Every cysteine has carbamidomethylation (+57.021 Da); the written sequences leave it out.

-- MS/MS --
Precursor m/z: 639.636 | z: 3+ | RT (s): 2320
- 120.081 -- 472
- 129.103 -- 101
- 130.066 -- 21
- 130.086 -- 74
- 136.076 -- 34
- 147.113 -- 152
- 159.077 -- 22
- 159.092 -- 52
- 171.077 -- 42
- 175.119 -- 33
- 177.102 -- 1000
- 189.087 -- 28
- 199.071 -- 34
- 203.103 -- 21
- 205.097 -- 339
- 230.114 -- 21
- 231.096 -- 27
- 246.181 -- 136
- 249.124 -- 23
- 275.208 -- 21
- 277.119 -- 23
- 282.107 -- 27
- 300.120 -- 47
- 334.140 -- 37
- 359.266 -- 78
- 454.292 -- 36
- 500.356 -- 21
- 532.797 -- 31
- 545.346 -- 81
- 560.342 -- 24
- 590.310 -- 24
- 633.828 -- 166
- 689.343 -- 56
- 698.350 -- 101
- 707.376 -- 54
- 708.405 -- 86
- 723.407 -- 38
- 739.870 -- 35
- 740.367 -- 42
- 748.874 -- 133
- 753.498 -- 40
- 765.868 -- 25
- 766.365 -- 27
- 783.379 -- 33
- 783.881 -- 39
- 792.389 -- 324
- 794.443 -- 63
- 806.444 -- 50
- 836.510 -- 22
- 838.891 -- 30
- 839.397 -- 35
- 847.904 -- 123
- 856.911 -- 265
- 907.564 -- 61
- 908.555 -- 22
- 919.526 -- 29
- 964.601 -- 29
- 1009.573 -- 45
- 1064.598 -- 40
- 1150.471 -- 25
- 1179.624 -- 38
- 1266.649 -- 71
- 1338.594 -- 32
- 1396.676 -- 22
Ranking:
1) GFESTESDNNKYWLVK (firm)
Mods: none
Calculated monoisotopic mass: 1915.8952 Da
Cleavages seen: 13 of 15
Source protein: Procathepsin L (CTSL, P07711)
Protein positions: 284-299
Taxon: Homo sapiens
Precursor neutral mass: 1915.886 Da
Order not fixed by the main ion series: G1-F2
Fragment annotation:
120.08 immonium F
129.10 y1-18
130.09 y1-17
136.08 immonium Y
147.11 y1
159.09 immonium W
171.08 internal ST-18
177.10 a2
189.09 internal ST
203.10 internal TE-28
205.10 b2
231.10 internal TE
246.18 y2
249.12 internal FE-28
277.12 internal FE
334.14 b3
359.27 y3
532.80 y8(2+)
545.35 y4
590.31 y9(2+)
633.83 y10(2+)
689.34 y11-18(2+)
698.35 y11(2+)
708.41 y5
739.87 y12-18(2+)
740.37 y12-17(2+)
748.87 y12(2+)
783.38 y13-18(2+)
783.88 y13-17(2+)
792.39 y13(2+)
836.51 y6
847.90 y14-18(2+)
856.91 y14(2+)
1064.60 y8
1179.62 y9
1266.65 y10

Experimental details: The sample was taken from Homo sapiens. The spectra were recorded with HCD fragmentation.